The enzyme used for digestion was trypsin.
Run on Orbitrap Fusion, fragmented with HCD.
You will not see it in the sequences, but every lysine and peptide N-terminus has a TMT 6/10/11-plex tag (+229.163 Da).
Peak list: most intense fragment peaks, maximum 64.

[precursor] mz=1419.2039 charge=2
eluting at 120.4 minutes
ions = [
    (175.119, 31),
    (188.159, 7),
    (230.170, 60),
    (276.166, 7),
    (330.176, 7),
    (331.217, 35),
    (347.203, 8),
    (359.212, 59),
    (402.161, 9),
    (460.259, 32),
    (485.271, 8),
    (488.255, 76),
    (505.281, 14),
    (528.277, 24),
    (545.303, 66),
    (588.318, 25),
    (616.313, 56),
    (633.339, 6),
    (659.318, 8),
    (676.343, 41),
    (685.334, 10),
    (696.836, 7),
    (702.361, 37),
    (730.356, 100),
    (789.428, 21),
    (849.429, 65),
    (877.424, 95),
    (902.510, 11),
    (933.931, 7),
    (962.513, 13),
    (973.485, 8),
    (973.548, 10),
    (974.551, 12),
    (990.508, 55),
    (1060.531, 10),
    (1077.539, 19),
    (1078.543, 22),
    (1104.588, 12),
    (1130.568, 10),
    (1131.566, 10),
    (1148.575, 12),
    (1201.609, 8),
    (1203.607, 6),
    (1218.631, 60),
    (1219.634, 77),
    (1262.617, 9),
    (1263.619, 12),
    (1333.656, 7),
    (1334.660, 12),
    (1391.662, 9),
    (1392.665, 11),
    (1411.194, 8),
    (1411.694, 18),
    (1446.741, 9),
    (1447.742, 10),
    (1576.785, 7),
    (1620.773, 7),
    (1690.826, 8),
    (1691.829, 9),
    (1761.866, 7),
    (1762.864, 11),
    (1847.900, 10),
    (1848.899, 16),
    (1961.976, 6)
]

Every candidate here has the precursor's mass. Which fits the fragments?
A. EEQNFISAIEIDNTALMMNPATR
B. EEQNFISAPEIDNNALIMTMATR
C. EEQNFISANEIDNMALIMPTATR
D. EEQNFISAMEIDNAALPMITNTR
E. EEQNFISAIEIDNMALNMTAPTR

C
Matched ions (b and y): 12 for A, 12 for B, 23 for C, 11 for D and 13 for E.

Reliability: 0.99
What each peak is: 730.356 b4, 877.424 b5, 1219.634 y11 isotope, 488.255 b2, 545.303 y5, 849.429 a5, 230.170 intact tag, 1218.631 y11, 359.212 b1, 616.313 b3, 990.508 b6, 676.343 y6, 702.361 a4, 331.217 a1, 460.259 a2, 175.119 y1, 588.318 a3, 528.277 y5-NH3, 1078.543 b7 isotope, 789.428 y7, 1077.539 b7, 1848.899 y17 isotope, 962.513 a6, 974.551 y9 isotope, 1263.619 b9 isotope, 1104.588 y10, 1148.575 b8, 1392.665 b10 isotope, 902.510 y8, 1131.566 b8-H2O isotope, 973.548 y9, 1847.900 y17, 1447.742 y13 isotope, 1130.568 b8-H2O, 1391.662 b10, 1446.741 y13, 1262.617 b9, 402.161 internal SANE, 659.318 y6-NH3, 1201.609 y11-NH3, 347.203 y3, 973.485 b6-NH3, 276.166 y2, 1333.656 y12, 330.176 y3-NH3